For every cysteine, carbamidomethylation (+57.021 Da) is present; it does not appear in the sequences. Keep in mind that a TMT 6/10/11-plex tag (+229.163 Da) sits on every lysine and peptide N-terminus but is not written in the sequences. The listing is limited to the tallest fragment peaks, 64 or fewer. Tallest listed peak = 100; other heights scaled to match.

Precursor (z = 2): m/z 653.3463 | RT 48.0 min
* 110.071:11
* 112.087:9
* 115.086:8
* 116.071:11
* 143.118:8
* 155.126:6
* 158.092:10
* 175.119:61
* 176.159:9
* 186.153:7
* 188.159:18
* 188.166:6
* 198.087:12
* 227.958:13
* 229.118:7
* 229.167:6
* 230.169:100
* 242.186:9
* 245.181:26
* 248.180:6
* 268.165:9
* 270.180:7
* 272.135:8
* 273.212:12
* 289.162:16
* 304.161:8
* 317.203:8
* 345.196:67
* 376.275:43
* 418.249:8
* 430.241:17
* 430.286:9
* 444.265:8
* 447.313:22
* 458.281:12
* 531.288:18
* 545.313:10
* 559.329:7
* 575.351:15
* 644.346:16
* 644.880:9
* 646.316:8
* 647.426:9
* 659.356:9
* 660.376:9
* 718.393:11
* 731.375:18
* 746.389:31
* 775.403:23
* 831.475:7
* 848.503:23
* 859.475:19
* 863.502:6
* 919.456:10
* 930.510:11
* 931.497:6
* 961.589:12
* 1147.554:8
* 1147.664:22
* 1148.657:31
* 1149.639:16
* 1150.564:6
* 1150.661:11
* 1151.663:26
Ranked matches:
#1 STLEDLNER | 99%
PTMs: only the fixed ones
Formula: C51[13C]4H93N14[15N]O21
Mass error: +0.4 ppm
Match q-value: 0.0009
Protein match: Calcium-transporting ATPase (PMCA, Q59DP9)
Residues: 1119-1127
Species: Drosophila melanogaster
Observed mass: 1304.678 Da
Interpreted peaks: 112.09 R-NH3 immonium; 158.09 y1-NH3; 175.12 y1; 230.17 cleaved tag; 304.16 y2; 317.20 b1; 418.25 b2; 531.29 y4; 644.35 prec-H2O(2+); 646.32 y5; 660.38 b4; 775.40 b5

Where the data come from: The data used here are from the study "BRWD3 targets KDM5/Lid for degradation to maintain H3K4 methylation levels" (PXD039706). Sample source (organism): Drosophila melanogaster. The sample: material: embryos; time: 18-24 h after egg laying; extract: anti-HA immunoprecipitation; mixed conditions: BRWD3-HA IP and Oregon-R control IP, 3 replicates each. Proteins were digested with trypsin. Recorded with HCD fragmentation (instrument: Orbitrap Fusion).